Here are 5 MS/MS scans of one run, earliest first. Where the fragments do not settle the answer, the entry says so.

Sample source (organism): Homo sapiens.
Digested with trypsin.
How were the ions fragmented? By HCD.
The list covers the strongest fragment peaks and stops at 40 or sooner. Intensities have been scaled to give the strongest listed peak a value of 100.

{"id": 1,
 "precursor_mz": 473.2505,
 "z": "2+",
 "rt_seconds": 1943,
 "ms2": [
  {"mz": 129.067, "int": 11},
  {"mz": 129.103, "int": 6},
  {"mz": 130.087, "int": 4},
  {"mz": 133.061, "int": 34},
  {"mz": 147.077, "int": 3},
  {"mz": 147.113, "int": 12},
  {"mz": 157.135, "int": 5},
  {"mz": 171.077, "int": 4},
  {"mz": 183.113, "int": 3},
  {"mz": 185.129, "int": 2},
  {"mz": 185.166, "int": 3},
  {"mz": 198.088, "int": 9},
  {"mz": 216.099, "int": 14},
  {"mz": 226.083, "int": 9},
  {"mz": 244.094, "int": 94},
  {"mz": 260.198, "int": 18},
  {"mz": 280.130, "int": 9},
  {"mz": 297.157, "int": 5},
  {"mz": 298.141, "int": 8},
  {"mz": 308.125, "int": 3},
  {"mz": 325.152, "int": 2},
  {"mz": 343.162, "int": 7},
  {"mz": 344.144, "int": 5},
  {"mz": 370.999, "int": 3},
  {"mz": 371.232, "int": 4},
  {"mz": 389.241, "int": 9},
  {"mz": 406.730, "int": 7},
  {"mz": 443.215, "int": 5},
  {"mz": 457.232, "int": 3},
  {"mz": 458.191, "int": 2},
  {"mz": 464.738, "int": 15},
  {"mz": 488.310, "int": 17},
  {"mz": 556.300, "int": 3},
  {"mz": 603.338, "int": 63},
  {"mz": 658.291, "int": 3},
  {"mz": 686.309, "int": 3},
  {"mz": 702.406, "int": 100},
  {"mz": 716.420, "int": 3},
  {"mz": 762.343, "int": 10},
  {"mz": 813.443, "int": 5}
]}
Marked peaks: y6+ at 702.406; b2+ at 244.094; y5+ at 603.338; y2+ at 260.198; y4+ at 488.310; parent-NH3++ at 464.738; a2+ at 216.099; y1+ at 147.113; y3+ at 389.241; b2-H2O+ at 226.083; y7-H2O++ at 406.730; b3+ at 343.162; y1-H2O+ at 129.103; y7-NH3+ at 813.443; internal DVE at 344.144; internal VDVE at 443.215; y3-H2O+ at 371.232; y1-NH3+ at 130.087; internal DVEI at 457.232; b6+ at 686.309; b4+ at 458.191; b3-H2O+ at 325.152
Rank 1: N[Deamidated]QVDVEIK (confidence 85%) or NQ[Deamidated]VDVEIK (confidence 10%)
Too few site-determining ions to place the modification firmly.
Error: +5.3 ppm | Cleavages seen: 6 of 7 | Stretches of unproven order: N1-Q2

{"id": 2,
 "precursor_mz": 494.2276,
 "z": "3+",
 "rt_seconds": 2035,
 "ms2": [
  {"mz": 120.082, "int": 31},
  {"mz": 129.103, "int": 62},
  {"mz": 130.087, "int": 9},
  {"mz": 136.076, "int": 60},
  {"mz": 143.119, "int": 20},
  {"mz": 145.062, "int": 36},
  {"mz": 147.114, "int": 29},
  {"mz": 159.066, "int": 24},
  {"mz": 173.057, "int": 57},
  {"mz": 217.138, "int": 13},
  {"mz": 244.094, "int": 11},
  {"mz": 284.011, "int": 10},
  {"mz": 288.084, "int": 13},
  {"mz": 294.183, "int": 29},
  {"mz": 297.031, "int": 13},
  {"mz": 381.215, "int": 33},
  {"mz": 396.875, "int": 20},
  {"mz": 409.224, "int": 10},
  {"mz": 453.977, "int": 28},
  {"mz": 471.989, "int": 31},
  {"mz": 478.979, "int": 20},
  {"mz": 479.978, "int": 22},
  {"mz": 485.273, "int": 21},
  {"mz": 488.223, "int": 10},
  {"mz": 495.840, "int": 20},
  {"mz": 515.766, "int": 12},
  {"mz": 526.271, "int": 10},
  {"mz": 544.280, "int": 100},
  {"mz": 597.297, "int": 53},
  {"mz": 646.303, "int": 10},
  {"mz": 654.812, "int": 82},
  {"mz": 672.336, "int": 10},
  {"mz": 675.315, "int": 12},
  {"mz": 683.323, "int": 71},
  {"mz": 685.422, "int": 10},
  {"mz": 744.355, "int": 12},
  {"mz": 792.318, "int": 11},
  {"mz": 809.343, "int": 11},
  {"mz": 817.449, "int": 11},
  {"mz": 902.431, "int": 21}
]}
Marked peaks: y4+ at 544.280; y10++ at 654.812; y11++ at 683.323; y1-H2O+ at 129.103; immonium Y at 136.076; b2+ at 173.057; y9++ at 597.297; a2+ at 145.062; y3+ at 381.215; immonium F at 120.082; y2+ at 294.183; y1+ at 147.114; y7+ at 902.431; b3+ at 288.084; y8++ at 515.766; b7+ at 809.343; parent-H2O+++ at 488.223; y4-H2O+ at 526.271; y5+ at 672.336; y10-NH3++ at 646.303; y1-NH3+ at 130.087
Rank 1: N[Deamidated]GDYKETQYSFK (confidence 99%)
Error: +6.2 ppm | Cleavages seen: 10 of 11 | Stretches of unproven order: E6-T7

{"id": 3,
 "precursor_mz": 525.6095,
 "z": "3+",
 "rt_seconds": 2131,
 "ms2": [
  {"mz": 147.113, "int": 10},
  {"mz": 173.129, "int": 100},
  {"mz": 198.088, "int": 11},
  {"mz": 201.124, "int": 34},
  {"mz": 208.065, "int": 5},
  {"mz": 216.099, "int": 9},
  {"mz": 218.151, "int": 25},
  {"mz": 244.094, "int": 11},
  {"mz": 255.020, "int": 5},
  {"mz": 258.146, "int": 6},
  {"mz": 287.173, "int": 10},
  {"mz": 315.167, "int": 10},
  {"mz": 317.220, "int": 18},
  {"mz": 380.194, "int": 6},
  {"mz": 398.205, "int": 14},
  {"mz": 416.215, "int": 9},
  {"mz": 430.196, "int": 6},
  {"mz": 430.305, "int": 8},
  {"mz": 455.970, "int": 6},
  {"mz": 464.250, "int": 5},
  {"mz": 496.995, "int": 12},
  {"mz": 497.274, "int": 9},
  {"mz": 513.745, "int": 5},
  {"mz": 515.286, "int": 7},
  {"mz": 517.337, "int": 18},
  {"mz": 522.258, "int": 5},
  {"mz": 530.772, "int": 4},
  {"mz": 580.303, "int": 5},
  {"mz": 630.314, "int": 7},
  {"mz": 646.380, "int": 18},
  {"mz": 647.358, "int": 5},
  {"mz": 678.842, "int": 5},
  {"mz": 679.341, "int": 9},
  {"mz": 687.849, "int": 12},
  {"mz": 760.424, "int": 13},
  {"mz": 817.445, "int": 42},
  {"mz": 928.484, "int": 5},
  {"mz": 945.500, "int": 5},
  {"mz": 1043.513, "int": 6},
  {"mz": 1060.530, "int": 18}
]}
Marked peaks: a2+ at 173.129; y8+ at 817.445; b2+ at 201.124; y2+ at 218.151; y6+ at 646.380; y10+ at 1060.530; y5+ at 517.337; y3+ at 317.220; b5-H2O+ at 398.205; y7+ at 760.424; y14++ at 687.849; internal DQ at 244.094; internal GSA-H2O at 198.088; y1+ at 147.113; internal GSAV at 315.167; internal GSA at 216.099; b6-H2O+ at 497.274; y14-NH3++ at 679.341; b5+ at 416.215; y4+ at 430.305; b6+ at 515.286; b7+ at 630.314; y10-NH3+ at 1043.513; b3+ at 258.146; y10-NH3++ at 522.258; y14-H2O++ at 678.842; y9-H2O++ at 464.250; y9-NH3+ at 928.484; y9+ at 945.500; y11++ at 580.303; y10++ at 530.772
Rank 1: SIGSAVDQGNESIVAK (confidence 99%)
Error: +7.6 ppm | Cleavages seen: 13 of 15 | Stretches of unproven order: S1-I2, S4-A5

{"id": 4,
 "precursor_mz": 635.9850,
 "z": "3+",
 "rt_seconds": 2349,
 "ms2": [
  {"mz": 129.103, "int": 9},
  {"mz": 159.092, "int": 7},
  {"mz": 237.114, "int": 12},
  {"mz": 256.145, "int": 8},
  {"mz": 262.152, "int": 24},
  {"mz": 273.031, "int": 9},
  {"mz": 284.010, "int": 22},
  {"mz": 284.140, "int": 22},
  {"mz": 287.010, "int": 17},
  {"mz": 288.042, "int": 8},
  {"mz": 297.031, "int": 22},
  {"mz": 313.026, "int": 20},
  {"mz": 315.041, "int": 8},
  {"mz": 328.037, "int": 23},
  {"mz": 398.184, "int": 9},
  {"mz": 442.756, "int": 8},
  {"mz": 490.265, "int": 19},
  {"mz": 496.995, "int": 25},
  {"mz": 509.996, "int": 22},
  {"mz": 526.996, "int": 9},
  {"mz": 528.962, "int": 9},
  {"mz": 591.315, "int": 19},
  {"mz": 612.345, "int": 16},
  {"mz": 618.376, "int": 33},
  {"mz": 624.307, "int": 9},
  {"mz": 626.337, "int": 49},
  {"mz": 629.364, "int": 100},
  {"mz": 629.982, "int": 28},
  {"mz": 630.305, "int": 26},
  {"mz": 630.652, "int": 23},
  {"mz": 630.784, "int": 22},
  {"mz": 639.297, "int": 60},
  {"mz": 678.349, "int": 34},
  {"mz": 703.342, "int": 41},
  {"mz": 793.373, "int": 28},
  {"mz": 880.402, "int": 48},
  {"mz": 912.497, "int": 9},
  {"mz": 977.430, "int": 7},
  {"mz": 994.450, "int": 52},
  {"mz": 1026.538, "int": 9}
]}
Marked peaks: b6+ at 629.364; y11++ at 639.297; y9+ at 994.450; y8+ at 880.402; y6+ at 678.349; parent-H2O+++ at 629.982; y7+ at 793.373; parent-NH3+++ at 630.305; y2+ at 262.152; internal PW at 284.140; y11-NH3++ at 630.784; y5+ at 591.315; y4+ at 490.265; b6-NH3+ at 612.345; internal PWN at 398.184; b8+ at 912.497; b9+ at 1026.538; internal PW-CO at 256.145; y9-NH3+ at 977.430; immonium W at 159.092
Rank 1: KTGTLQPWNSDSTLN[Deamidated]SR (confidence 99%)
Error: +5.4 ppm | Cleavages seen: 8 of 16 | Stretches of unproven order: K1-Q6, P7-W8, L14-N15, S16-R17

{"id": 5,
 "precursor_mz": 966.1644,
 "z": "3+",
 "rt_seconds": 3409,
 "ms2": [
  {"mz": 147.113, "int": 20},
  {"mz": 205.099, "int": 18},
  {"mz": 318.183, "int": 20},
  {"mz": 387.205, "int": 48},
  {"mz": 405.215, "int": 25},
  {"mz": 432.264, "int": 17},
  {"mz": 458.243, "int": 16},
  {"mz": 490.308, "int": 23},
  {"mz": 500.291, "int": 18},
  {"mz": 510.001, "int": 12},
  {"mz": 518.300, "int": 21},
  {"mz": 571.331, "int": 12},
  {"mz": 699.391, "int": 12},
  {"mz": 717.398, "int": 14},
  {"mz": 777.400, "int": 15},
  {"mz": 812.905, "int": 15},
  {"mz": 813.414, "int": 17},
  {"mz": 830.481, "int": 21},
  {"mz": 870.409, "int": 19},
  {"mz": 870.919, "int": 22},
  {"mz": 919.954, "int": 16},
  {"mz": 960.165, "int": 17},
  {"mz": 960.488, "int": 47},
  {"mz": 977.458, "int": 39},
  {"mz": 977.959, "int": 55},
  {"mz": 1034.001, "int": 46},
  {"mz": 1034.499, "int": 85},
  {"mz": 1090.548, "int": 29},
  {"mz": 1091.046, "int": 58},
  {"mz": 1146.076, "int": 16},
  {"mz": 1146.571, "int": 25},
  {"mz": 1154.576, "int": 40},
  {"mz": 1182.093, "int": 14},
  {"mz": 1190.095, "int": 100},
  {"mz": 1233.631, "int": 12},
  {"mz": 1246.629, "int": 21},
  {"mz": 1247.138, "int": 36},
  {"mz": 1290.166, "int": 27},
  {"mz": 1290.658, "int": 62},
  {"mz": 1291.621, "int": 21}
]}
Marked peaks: y20++ at 1190.095; y17++ iso1 at 1034.499; y22++ iso1 at 1290.658; y18++ iso1 at 1091.046; y16++ iso1 at 977.959; b4-H2O+ at 387.205; parent-NH3+++ at 960.488; y17++ at 1034.001; y19++ at 1154.576; y16++ at 977.458; y21++ iso1 at 1247.138; y18++ at 1090.548; y22++ at 1290.166; b4+ at 405.215; y19-NH3++ iso1 at 1146.571; a5+ at 490.308; y21++ at 1246.629; b5+ at 518.300; b8+ at 830.481; b3+ at 318.183; y1+ at 147.113; y14++ at 870.409; b2+ at 205.099; b5-H2O+ at 500.291; y13++ iso1 at 813.414; parent-H2O+++ at 960.165; y3+ at 432.264; y19-NH3++ at 1146.076; y15++ at 919.954; y13++ at 812.905; b7+ at 717.398; b7-H2O+ at 699.391; b6-H2O+ at 571.331
Rank 1: FGLSIAQLIDVDEKNQMM[Oxidation]TTNVWVK (confidence 50%) or FGLSIAQLIDVDEKNQM[Oxidation]MTTNVWVK (confidence 50%)
Too few site-determining ions to place the modification firmly.